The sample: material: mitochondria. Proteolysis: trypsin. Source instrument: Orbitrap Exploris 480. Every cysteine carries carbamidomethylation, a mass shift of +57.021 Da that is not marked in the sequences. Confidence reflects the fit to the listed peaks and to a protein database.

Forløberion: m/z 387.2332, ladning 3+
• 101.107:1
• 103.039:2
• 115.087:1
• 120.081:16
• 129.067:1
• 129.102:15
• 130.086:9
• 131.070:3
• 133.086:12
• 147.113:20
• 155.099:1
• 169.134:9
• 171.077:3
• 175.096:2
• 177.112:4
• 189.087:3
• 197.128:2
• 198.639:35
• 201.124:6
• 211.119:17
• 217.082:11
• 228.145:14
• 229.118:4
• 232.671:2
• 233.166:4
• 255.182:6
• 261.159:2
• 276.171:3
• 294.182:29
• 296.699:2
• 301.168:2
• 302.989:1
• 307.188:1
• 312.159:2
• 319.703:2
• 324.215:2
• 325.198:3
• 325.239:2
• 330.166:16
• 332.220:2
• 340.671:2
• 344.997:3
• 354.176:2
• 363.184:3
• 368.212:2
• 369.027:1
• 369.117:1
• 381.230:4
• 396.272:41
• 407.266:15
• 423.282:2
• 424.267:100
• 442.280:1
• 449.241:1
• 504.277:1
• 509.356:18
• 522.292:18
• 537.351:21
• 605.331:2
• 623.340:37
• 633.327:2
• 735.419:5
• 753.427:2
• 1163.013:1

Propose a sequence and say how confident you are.
- ARPVITDLFK [99%]

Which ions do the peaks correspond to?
{"K immonium": 101.11, "F immonium": 120.08, "y1-H2O+": 129.10, "y1-NH3+": 130.09, "y1+": 147.11, "int PV-CO": 169.13, "int TD-CO": 189.09, "int PV": 197.13, "int DL-CO": 201.12, "b2-NH3+": 211.12, "int TD": 217.08, "b2+": 228.15, "int DL": 229.12, "int LF-CO": 233.17, "int LF": 261.16, "y2-H2O+": 276.17, "y2+": 294.18, "b3-H2O+": 307.19, "b6++": 319.70, "b3+": 325.20, "int ITD": 330.17, "b7-H2O++": 368.21, "precursor-H2O+++": 381.23, "a4+": 396.27, "y3+": 407.27, "b4+": 424.27, "y4-H2O+": 504.28, "a5+": 509.36, "y4+": 522.29, "b5+": 537.35, "y5-H2O+": 605.33, "y5+": 623.34, "b7-H2O+": 735.42, "b7+": 753.43}

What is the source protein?
Rotenone-insensitive NADH-ubiquinone oxidoreductase, mitochondrial (NDI1, P32340), residues 343 to 352.

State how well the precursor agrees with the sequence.
+1.4 ppm, based on a calculated m/z of 387.2326.

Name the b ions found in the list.
b2, b3, b4, b5, b6 and b7.